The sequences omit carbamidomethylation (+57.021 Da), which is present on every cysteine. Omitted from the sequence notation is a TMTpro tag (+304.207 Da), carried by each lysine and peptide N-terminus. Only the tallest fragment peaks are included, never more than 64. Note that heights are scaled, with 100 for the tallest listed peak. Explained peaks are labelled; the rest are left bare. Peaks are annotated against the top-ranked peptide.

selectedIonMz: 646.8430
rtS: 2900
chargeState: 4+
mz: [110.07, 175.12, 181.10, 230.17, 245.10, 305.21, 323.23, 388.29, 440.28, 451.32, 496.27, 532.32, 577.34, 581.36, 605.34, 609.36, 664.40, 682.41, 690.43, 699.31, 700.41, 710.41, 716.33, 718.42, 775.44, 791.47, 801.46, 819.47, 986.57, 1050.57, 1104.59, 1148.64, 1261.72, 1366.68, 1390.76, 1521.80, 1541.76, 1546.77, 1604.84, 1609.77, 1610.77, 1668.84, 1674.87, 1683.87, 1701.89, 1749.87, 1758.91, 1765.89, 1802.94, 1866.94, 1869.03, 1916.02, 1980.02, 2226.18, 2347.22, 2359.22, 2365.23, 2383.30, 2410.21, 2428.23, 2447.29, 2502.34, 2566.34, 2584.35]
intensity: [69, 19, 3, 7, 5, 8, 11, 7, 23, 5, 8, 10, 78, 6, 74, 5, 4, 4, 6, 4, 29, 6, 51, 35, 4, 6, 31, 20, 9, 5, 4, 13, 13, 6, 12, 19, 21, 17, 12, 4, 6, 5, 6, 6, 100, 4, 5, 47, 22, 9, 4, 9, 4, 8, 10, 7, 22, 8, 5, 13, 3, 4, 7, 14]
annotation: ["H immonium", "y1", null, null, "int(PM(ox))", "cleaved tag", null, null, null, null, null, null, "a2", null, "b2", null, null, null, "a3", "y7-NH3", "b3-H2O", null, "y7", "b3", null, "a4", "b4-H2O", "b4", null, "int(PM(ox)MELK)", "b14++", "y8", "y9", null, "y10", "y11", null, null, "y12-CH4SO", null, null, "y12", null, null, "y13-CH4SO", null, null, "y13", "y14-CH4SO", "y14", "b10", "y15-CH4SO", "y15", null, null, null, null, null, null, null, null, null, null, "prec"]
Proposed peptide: HYITPM(ox)MELKPNAGSDR
Estimated confidence: 70%
Alternative assignments: HYITPMM(ox)ELKPNAGSDR (confidence 20%); HYITP(ox)MMELKPNAGSDR (confidence 5%)
The doubt is over which residue is modified.
Observed mass: 2583.343 Da

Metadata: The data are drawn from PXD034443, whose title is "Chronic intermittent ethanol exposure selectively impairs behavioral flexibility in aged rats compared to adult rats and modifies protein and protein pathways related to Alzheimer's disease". Organism: Rattus norvegicus. Conditions of this sample: material: hippocampus; time: young adult (8 weeks old at start); tmt mix: ethanol gavage and water gavage rats; fraction: 9. Cleaved with trypsin. The instrument was Q Exactive HF.